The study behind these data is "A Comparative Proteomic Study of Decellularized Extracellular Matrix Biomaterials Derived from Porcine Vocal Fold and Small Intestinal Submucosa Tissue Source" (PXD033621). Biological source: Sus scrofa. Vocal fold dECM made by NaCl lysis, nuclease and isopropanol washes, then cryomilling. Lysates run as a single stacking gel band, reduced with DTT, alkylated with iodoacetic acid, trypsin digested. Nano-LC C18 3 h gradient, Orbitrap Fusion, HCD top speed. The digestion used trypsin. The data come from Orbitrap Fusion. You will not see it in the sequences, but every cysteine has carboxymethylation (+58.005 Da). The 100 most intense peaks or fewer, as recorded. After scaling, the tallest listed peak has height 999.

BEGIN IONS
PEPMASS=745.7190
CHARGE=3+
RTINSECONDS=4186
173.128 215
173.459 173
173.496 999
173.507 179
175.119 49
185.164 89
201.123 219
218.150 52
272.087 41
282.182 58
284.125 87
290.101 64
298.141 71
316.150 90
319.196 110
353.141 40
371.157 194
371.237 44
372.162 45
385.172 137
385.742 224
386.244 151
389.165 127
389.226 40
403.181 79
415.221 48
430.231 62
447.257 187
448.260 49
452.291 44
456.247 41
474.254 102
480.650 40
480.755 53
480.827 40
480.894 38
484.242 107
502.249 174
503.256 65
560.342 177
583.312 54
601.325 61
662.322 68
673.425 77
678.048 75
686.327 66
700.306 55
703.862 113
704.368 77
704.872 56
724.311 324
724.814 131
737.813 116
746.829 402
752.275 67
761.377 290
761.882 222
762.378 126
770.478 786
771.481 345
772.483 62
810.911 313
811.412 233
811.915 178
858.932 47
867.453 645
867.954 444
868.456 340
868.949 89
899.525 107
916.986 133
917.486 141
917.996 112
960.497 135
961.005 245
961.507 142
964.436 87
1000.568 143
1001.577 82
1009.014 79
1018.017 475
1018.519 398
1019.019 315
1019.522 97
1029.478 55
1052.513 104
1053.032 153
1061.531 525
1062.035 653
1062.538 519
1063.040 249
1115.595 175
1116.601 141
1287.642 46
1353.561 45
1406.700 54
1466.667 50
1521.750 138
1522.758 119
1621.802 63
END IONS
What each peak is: [(173.128, "a2"), (201.123, "b2"), (218.150, "y2"), (272.087, "int. SDS-H2O"), (290.101, "int. SDS"), (298.141, "b3-H2O"), (316.150, "b3"), (319.196, "y3"), (385.172, "b4-H2O"), (385.742, "y7++"), (386.244, "y7++ 13C"), (389.165, "int. SDSV"), (403.181, "b4"), (415.221, "int. DSVL"), (430.231, "y4-NH3"), (447.257, "y4"), (448.260, "y4 13C"), (452.291, "int. PLIQ"), (474.254, "a5"), (484.242, "b5-H2O"), (502.249, "b5"), (503.256, "b5 13C"), (560.342, "y5"), (673.425, "y6"), (703.862, "y12++"), (704.368, "y12++ 13C"), (704.872, "y12++ 13C2"), (761.377, "y13++"), (761.882, "y13++ 13C"), (762.378, "y13++ 13C2"), (770.478, "y7"), (771.481, "y7 13C"), (772.483, "y7 13C2"), (810.911, "y14++"), (811.412, "y14++ 13C"), (811.915, "y14++ 13C2"), (858.932, "y15-NH3++"), (867.453, "y15++"), (867.954, "y15++ 13C"), (868.456, "y15++ 13C2"), (899.525, "y8"), (916.986, "y16++"), (917.486, "y16++ 13C"), (917.996, "y16++ 13C2"), (960.497, "y17++"), (961.005, "y17++ 13C"), (961.507, "y17++ 13C2"), (1000.568, "y9"), (1001.577, "y9 13C"), (1009.014, "y18-H2O++"), (1018.017, "y18++"), (1018.519, "y18++ 13C"), (1019.019, "y18++ 13C2"), (1019.522, "y18++ 13C3"), (1061.531, "y19++"), (1062.035, "y19++ 13C"), (1062.538, "y19++ 13C2"), (1063.040, "y19++ 13C3"), (1115.595, "y10"), (1116.601, "y10 13C"), (1521.750, "y13"), (1522.758, "y13 13C")]
Hits:
1. ISDSVLVDM(diox)KDTEPLIQTAK 90%
Mods: dioxidation on M9; Molecular formula: C95H163N23O36S; Monoisotopic mass: 2234.1352 Da; Precursor error: -0.0 ppm; Intensity explained: 73%; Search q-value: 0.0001; Observed mass: 2234.135 Da